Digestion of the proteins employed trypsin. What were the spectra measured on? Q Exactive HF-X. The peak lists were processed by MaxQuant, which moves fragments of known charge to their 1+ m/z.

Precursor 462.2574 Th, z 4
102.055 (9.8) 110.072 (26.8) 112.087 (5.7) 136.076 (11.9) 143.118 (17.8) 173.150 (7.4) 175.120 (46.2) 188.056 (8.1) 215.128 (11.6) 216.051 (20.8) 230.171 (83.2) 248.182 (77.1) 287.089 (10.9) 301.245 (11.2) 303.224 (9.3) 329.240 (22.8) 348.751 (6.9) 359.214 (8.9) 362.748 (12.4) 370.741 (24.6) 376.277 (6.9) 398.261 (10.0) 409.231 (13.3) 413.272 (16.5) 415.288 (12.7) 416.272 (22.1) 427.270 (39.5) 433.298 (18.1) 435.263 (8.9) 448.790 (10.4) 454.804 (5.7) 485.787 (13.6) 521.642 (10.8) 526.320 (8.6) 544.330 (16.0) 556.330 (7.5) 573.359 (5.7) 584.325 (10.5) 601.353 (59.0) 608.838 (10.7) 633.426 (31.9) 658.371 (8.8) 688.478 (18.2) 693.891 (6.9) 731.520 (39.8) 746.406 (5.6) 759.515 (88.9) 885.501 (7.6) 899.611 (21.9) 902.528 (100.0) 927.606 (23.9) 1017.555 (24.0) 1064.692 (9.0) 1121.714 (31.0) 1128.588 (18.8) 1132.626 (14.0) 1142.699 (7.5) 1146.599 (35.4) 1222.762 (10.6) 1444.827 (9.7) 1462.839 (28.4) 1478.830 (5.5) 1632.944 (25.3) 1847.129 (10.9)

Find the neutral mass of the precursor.
(m/z − 1.00728) × 4 = 1845.000 Da.

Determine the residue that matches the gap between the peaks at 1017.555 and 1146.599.
The spacing comes out at 129.044. That corresponds to glutamate (E), residue mass 129.043.

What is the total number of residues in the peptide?
A total of 13 residues.

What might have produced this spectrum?
[TMT6plex]-VSQGVEDGPDTK[TMT6plex]R
P(correct): 99%
Other contenders: n/a

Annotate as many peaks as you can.
175.120 is y1 | 633.426 is y3 | 902.528 is y6 | 1017.555 is y7 | 1146.599 is y8 | 329.240 is b1 | 416.272 is b2 | 544.330 is b3 | 601.353 is b4 | 885.501 is y6-NH3 | 1128.588 is y8-H2O | 398.261 is b2-H2O | 526.320 is b3-H2O | 584.325 is b4-NH3 | 301.245 is a1 | 573.359 is a4 | 102.055 is imm E | 112.087 is imm R-NH3 | 230.171 is intact tag

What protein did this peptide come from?
SUMO-activating enzyme subunit 1 (SAE1, Q9UBE0), residues 184 to 196.

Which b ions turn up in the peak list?
b1, b2, b3 and b4.